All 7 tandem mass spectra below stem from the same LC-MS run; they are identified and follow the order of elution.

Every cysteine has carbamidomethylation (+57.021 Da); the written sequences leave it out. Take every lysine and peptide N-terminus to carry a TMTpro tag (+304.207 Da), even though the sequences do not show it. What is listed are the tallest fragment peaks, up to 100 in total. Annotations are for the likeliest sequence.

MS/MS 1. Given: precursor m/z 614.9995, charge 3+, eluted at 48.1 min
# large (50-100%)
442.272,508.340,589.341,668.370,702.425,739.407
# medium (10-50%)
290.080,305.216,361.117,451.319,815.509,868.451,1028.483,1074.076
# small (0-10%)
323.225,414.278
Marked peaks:
451.319	y1
508.340	y2
668.370	y3
739.407	y4
868.451	y5
1028.483	y6
442.272	b1
589.341	b2
702.425	b3
815.509	b4
414.278	a1
290.080	int(CE)
361.117	int(CEA)
305.216	cleaved tag
Candidates, best first:
  HFLLCEACGK	99%
Elemental formula: C69[13C]14H133N17[15N]4O21S2
Theoretical neutral mass: 1841.9777 Da

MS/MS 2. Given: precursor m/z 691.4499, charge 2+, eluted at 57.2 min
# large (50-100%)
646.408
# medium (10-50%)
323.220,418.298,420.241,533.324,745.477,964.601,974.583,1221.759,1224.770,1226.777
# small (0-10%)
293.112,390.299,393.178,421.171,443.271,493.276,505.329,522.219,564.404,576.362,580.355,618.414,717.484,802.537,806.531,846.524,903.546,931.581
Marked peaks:
580.355	y2
806.531	y4
964.601	y6
418.298	b1
505.329	b2
576.362	b3
802.537	b5
931.581	b6
390.299	a1
Candidates, best first:
  ISAIIEK	85%
  ISAILEK	5%
Elemental formula: C51[13C]14H114N10[15N]4O17
Theoretical neutral mass: 1380.8837 Da

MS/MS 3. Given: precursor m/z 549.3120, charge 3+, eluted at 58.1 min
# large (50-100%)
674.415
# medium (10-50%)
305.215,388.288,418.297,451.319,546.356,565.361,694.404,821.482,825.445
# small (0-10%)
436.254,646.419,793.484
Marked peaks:
451.319	y1
565.361	y2
694.404	y3
825.445	y4
418.297	b1
546.356	b2
674.415	b3
821.482	b4
646.419	a3
793.484	a4
305.215	cleaved tag
Candidates, best first:
  LQQFMENK	99%
Elemental formula: C61[13C]14H122N14[15N]4O20S
Theoretical neutral mass: 1644.9155 Da

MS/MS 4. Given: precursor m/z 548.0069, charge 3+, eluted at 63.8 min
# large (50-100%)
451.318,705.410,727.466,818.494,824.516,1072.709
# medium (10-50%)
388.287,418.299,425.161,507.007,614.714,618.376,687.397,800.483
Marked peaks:
451.318	y1
727.466	y3
824.516	y4
418.299	b1
618.376	b3
705.410	b4
818.494	b5
687.397	b4-H2O
800.483	b5-H2O
Candidates, best first:
  IAESIPYLK	99%
Elemental formula: C65[13C]14H130N12[15N]4O20
Theoretical neutral mass: 1640.9998 Da

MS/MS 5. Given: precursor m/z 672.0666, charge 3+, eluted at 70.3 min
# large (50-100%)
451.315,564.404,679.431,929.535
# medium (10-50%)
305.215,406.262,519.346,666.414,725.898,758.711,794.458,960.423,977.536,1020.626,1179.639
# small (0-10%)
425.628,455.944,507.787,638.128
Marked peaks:
451.315	y1
564.404	y2
679.431	y3
794.458	y4
1020.626	y6
406.262	b1
519.346	b2
666.414	b3
725.898	b10^2+
977.536	b6-NH3
305.215	cleaved tag
Candidates, best first:
  TLFGRDLLDDLK	99%
Elemental formula: C79[13C]14H154N18[15N]4O26
Theoretical neutral mass: 2013.1756 Da

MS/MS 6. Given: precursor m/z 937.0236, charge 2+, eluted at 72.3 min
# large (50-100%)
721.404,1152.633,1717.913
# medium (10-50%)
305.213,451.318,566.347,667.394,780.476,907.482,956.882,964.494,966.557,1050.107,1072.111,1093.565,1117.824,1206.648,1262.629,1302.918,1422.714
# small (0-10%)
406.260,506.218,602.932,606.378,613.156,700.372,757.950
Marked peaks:
451.318	y1
566.347	y2
667.394	y3
780.476	y4
966.557	y5
1152.633	y6
406.260	b1
606.378	b3
721.404	b4
907.482	b5
1093.565	b6
1206.648	b7
1422.714	b9
305.213	cleaved tag
Candidates, best first:
  TSLDWWITDK	99%
Elemental formula: C75[13C]14H135N15[15N]4O24
Theoretical neutral mass: 1872.0278 Da

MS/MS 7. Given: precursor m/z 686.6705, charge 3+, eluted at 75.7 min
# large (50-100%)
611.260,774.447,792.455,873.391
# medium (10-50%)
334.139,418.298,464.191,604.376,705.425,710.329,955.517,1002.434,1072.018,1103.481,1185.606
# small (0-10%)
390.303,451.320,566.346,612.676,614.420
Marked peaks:
464.191	y3
611.260	y4
710.329	y5
873.391	y6
1002.434	y7
1103.481	y8
418.298	b1
604.376	b2
705.425	b3
792.455	b4
955.517	b5
1185.606	b7
774.447	b4-H2O
390.303	a1
Candidates, best first:
  IWTSYTEYVFCRE	99%
Elemental formula: C89[13C]7H137N19[15N]2O27S
Theoretical neutral mass: 2056.9889 Da

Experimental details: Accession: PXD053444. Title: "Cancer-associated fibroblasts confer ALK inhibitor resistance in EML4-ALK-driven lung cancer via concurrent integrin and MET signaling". Biological source: Homo sapiens. Conditions of this sample: run type: fraction series; extract: whole proteome (no phospho-enrichment); tmt channels: vehicle (DMSO) or ALK inhibitor (AL1), monoculture or coculture with fibroblasts, 4 replicates each; fraction: 21. The peptides come from proteins digested with trypsin. The spectra were recorded on Q Exactive.